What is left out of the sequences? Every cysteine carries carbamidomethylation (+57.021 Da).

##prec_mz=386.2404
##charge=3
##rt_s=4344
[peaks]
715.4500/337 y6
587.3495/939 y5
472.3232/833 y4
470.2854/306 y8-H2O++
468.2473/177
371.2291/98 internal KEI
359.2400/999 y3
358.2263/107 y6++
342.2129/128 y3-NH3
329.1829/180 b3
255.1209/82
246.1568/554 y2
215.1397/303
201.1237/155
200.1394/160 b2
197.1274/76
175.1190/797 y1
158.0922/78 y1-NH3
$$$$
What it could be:
- AKEIKDLLAR, probability 99%
PTMs: none | Theoretical neutral mass: 1155.6976 Da | Mass error: +1.6 ppm | Matched intensity: 87% | Bonds covered: 8 of 9 | Measured neutral mass: 1155.699 Da | Order not fixed by the main ion series: A1-K2

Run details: Sample details: organism: Trichodesmium; material: colonies of mixed morphology; setting: open ocean surface, subtropical Atlantic; extract: SDS protein extract, tryptic digest. Digestion protease: trypsin. The instrument used was Q Exactive HF.